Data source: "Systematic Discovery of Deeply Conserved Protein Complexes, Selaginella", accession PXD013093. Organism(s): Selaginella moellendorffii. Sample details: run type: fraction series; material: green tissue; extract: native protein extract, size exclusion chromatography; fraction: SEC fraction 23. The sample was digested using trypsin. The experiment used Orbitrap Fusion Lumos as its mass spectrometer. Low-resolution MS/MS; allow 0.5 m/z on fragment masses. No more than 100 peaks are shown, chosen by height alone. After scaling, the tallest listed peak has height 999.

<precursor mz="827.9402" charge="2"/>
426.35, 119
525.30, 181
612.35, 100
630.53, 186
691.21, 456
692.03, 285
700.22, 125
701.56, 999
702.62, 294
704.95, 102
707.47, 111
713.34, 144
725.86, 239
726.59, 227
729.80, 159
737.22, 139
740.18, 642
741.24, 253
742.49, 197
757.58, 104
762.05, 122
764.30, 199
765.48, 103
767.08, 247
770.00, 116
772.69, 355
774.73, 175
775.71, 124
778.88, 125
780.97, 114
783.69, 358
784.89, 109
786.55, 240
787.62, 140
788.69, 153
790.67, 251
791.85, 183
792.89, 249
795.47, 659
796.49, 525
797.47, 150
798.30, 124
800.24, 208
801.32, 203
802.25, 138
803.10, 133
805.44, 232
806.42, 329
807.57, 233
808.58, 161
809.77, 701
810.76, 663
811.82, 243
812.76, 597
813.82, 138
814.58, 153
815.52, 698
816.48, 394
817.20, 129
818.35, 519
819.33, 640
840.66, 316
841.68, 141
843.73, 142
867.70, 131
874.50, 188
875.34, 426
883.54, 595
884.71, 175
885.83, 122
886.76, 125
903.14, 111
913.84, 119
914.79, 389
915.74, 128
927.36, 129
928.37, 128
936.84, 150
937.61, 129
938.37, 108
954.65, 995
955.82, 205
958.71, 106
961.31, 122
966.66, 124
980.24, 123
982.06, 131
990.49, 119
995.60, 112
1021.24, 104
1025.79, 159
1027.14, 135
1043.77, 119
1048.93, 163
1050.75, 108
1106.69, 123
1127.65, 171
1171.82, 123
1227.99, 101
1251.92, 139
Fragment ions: 701.56 = y7+; 772.69 = y8+ +A; 843.73 = y9+ +A; 914.79 = y10+ +A; 1043.77 = y11+ +E; 1171.82 = y12+ +Q; 612.35 = b6+; 812.76 = b8+ +EA; 883.54 = b9+ +A; 954.65 = b10+ +A; 1251.92 = b13+ +PAE; 740.18 = b15++ +KV; 783.69 = b16++ or y16-H2O++; 819.33 = p-H2O++; 702.62 = y7+ iso1; 813.82 = b8+ iso1; 884.71 = b9+ iso1; 915.74 = y10+ iso1; 955.82 = b10+ iso1
Putative peptide: ALGEIQEAAAPAEKVSA (prob. 99%)
PTMs: none | Chemical formula: C71H119N19O26 | Precursor error: +5.1 ppm | Backbone bonds with an ion: 8 of 16 | Order not shown by the fragments: A1-I5, P11-E13, K14-V15, S16-A17